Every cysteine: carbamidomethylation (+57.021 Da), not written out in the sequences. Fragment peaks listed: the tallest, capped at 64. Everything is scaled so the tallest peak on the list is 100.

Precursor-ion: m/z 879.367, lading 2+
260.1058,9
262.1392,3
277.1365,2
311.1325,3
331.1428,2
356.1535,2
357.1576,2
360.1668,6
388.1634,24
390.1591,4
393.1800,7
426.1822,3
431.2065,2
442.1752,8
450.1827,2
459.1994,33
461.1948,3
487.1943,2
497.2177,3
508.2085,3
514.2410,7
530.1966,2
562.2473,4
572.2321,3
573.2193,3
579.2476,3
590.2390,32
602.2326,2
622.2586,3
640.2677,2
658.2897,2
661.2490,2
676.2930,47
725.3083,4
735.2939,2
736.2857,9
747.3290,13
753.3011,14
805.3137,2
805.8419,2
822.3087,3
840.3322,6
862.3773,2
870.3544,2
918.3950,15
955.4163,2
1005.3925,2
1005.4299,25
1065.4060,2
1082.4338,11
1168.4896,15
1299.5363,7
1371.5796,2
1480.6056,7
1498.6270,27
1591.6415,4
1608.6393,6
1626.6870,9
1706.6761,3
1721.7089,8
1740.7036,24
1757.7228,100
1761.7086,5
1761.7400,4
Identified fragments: prec at 1757.72; y6 at 676.29; b4 at 459.20; b5 at 590.24; y14 at 1498.63; y10 at 1005.43; b3 at 388.16; y9 at 918.40; y11 at 1168.49; b6 at 753.30; y7 at 747.33; b10 at 1082.43; b2 at 260.11; b6-NH3 at 736.29; y15 at 1626.69; b4-NH3 at 442.18; y3 at 393.18; y14-H2O at 1480.61; y12 at 1299.54; b7 at 840.33; a3 at 360.17; a6 at 725.31; a5 at 562.25; y2 at 262.14; b5-NH3 at 573.22; y4 at 508.21; b5-H2O at 572.23; y5 at 579.25; y6-H2O at 658.29; b6-H2O at 735.29; a4 at 431.21; internal QAM at 331.14; b10-NH3 at 1065.41; prec-H2O++ at 870.35
Ranked matches:
1. MQQAMYSGNAPADMDK (confidence 0.99)
Intensity explained: 80%
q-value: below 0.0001
Protein match: Trigger factor (tig, B2UQZ3)
Order not shown by the fragments: G8-N9, D15-K16

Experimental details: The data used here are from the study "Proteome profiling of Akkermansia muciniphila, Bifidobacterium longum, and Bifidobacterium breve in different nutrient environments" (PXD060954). The material is from Akkermansia muciniphila ATCC BAA-835. Sample conditions: strain: ATCC BAA-835; treatment: monoculture; medium: BHI base medium; material: cell pellet; time: 24 h. Proteins were proteolysed with trypsin. The mass spectrometer used for acquisition was timsTOF Pro.